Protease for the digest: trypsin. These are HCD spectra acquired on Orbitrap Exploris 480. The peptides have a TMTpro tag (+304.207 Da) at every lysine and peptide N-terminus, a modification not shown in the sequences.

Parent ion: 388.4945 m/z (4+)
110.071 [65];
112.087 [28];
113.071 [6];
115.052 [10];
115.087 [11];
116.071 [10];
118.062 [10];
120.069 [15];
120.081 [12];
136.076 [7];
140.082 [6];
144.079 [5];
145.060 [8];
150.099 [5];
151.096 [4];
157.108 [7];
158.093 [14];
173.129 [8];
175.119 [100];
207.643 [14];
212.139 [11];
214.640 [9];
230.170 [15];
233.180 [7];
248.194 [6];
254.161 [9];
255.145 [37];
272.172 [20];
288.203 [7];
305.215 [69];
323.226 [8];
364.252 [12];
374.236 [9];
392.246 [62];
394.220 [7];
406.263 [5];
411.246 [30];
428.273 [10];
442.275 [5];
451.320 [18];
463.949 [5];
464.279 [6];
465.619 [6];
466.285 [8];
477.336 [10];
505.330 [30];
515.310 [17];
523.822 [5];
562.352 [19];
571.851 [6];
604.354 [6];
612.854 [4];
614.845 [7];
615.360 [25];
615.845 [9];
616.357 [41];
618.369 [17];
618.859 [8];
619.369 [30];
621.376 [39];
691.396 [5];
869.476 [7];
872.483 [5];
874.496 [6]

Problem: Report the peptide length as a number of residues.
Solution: Its length is 8 residues.

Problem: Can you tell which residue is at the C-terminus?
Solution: R, arginine.

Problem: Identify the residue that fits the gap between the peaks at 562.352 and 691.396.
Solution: Delta = 129.044; match: glutamate (E) (residue mass 129.043).

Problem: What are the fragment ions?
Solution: 175.119 (y1), 428.273 (y3), 214.640 (y3²⁺), 523.822 (y6²⁺), 392.246 (b1), 505.330 (b2), 562.352 (b3), 691.396 (b4), 157.108 (y1-H2O), 158.093 (y1-NH3), 411.246 (y3-NH3), 515.310 (y6-NH3²⁺), 571.851 (y7-NH3²⁺), 364.252 (a1), 477.336 (a2), 619.369 (internal GEK), 112.087 (immonium R-NH3), 305.215 (tag ion)

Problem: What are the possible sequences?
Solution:
1. SLGEKPRR	99%

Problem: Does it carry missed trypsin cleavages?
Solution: The peptide has 1, after R7.

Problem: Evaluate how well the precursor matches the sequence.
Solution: Error in ppm: -3.9 (calculated m/z 388.4960).